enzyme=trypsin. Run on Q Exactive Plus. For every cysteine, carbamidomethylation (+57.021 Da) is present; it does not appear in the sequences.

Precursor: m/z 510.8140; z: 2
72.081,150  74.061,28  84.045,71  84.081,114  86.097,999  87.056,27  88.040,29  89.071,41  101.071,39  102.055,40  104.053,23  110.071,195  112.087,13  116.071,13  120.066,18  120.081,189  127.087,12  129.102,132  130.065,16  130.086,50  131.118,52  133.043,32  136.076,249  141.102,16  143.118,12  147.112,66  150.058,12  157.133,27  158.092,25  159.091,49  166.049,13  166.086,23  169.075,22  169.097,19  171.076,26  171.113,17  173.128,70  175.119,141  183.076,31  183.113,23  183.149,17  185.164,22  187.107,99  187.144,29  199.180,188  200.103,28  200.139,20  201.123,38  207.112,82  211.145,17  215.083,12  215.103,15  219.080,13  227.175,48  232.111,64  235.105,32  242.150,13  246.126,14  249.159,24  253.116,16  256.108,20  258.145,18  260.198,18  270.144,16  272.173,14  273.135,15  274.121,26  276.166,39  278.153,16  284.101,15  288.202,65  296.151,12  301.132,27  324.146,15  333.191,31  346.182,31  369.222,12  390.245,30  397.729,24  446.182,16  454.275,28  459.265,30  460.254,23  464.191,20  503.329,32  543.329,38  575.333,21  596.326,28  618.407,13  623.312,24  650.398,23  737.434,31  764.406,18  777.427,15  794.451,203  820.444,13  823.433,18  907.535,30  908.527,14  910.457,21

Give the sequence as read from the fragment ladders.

Precursor (2+) at m/z 510.8140: neutral mass 1019.613 Da.

y fragments, read from the C-terminus, starting with one water and one proton (19.018):
y1 175.119: +156.101 = R
y3 390.245: +215.126 = possibly K + S
y4 503.329: +113.084 = L/I
y5 650.398: +147.069 = F
y6 737.434: +87.036 = S
y7 794.451: +57.017 = G
y8 907.535: +113.084 = L/I
Gap between the last y ion and the whole peptide (MH+): 113.09 = L/I

What the steps support is LLGSFL<215.126>R; they leave the rest open. L stands for leucine or isoleucine, which have the same mass.

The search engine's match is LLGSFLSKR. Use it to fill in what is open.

- SK: calculated 215.127, observed 215.126
Calculated mass 1019.613 Da; observed 1019.613 Da.

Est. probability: 99%
Ion assignments:
84.081,immonium K-NH3
86.097,immonium L/I
112.087,immonium R-NH3
120.081,immonium F
143.118,LG-CO internal
158.092,y1-NH3
171.113,LG internal
173.128,LS-CO internal
175.119,y1
183.113,LS-H2O internal
199.180,a2
201.123,LS internal
227.175,b2
258.145,LGS internal
369.222,y6^2
390.245,y3
397.729,y7^2
454.275,y8^2
503.329,y4
650.398,y5
737.434,y6
777.427,y7-NH3
794.451,y7
907.535,y8